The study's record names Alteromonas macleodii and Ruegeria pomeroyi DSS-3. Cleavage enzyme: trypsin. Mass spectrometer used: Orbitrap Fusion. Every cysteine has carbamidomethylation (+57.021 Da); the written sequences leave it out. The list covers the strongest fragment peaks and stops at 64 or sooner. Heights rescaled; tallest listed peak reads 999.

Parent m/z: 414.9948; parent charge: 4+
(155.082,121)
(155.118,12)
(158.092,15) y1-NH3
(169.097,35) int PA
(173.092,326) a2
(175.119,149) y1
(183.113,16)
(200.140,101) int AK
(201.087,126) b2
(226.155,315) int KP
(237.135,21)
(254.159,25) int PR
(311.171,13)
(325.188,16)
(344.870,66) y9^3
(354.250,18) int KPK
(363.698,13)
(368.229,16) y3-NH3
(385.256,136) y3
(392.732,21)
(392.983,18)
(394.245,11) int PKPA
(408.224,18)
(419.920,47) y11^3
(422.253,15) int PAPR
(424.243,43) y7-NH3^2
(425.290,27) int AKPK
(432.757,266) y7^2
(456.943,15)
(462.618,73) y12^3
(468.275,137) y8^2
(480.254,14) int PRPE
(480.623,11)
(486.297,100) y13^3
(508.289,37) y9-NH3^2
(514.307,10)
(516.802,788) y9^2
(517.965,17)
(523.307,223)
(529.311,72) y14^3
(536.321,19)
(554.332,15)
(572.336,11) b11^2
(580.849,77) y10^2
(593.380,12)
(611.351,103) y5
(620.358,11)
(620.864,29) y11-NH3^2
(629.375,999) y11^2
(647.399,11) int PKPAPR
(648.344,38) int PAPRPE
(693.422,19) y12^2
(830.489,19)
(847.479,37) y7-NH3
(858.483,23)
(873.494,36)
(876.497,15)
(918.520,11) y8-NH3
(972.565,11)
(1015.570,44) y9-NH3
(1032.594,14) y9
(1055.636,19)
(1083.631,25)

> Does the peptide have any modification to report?
None.

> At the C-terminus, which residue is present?
R = arginine.

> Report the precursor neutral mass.
It comes to 1655.950 Da, via (m/z − 1.00728) × 4.

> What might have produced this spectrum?
  AEAKPKPAPRPEPLR, probability 0.99

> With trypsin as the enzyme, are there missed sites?
The peptide contains none.

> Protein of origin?
GcrA cell cycle regulator (SPO0956, Q5LUU6, Ruegeria pomeroyi), residues 72 to 86.

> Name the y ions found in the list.
y1, y3, y5, y7, y8, y9, y10, y11, y12, y13 and y14.

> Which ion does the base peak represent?
At m/z 629.375: y11^2, corresponding to the last 11 residues (PKPAPRPEPLR), charge 2+.